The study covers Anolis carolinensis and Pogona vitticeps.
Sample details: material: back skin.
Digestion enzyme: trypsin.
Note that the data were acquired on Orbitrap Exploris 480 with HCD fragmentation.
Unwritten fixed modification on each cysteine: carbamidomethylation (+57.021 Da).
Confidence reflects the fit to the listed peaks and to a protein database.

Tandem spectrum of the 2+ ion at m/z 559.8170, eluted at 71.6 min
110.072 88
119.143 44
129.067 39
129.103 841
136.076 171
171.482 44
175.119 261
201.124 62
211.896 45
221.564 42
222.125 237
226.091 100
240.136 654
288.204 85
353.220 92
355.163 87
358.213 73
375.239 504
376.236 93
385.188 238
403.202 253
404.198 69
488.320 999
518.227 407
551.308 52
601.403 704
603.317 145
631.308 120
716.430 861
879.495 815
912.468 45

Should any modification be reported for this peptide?
Yes, this peptide has cyclisation to pyroglutamate on the N-terminus.

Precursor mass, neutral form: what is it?
That works out to 1117.619 Da: (m/z − 1.00728) × 2.

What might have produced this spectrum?
  (pyro)-QKYDILSLR, probability 99%

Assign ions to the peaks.
- 136.076: imm Y
- 175.119: y1
- 201.124: internal LS
- 222.125: b2-H2O
- 240.136: b2
- 288.204: y2
- 358.213: y3-NH3
- 375.239: y3
- 385.188: b3-H2O
- 403.202: b3
- 488.320: y4
- 518.227: b4
- 551.308: p-NH3++
- 601.403: y5
- 603.317: a5
- 631.308: b5
- 716.430: y6
- 879.495: y7

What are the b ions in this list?
b2, b3, b4 and b5.

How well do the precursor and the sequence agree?
The deviation from the calculated m/z of 559.8139 is +5.6 ppm.

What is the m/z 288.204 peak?
m/z 288.204 is assigned as y2, that is, the last 2 residues (LR), charge 1+.